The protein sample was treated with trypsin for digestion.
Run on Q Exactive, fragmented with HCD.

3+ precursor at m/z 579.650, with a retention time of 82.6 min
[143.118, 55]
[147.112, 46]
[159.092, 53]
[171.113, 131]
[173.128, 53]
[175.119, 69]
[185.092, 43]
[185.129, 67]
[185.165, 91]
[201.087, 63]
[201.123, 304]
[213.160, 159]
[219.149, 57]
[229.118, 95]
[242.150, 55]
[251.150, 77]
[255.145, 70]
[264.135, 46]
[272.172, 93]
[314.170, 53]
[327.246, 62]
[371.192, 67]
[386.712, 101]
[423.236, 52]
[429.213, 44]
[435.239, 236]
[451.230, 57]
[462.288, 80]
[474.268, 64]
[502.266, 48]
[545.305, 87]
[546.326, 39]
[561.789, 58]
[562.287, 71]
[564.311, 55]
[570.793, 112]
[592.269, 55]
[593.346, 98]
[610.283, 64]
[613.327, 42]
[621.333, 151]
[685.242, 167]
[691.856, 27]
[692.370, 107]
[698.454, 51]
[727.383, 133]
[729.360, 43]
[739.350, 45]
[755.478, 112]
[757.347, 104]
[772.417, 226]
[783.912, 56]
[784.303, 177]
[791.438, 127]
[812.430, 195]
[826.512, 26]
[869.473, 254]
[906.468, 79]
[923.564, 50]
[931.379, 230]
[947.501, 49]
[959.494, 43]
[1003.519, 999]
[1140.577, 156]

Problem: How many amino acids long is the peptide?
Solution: The peptide has 16 residues.

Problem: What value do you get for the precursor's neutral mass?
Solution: 1735.928 Da. Working: subtract the proton mass 1.00728 from the m/z, then multiply by 3.

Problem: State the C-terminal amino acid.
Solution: R = arginine.

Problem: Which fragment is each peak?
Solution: 175.119 -> y_1, 272.172 -> y_2, 474.268 -> y_4, 545.305 -> y_5, 692.370 -> y_6, 791.438 -> y_7, 906.468 -> y_8, 1003.519 -> y_9, 502.266 -> y_9²⁺, 1140.577 -> y_10, 570.793 -> y_10²⁺, 691.856 -> y_12²⁺, 727.383 -> y_13²⁺, 783.912 -> y_14²⁺, 812.430 -> y_15²⁺, 171.113 -> b_2, 255.145 -> y_2-NH3, 561.789 -> y_10-H2O²⁺, 143.118 -> a_2, 185.129 -> LA internal, 201.087 -> AE internal, 242.150 -> GLA internal, 251.150 -> LH internal, 314.170 -> LAE internal, 371.192 -> GLAE internal, 451.230 -> AELH internal, 562.287 -> y_10-H2O²⁺ M+1

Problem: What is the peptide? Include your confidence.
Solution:
1. IGLAELHPDVFATTPR - high

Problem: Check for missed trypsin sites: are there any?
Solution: Zero missed sites.

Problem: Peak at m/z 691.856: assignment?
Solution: What appears at m/z 691.856 is y_12²⁺, namely the last 12 residues (ELHPDVFATTPR), charge 2+.

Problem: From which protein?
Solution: Large ribosomal subunit protein uL4m (Mrpl4, A6JNM9), residues 77 to 92; the same sequence is also encoded elsewhere (other genes: 1).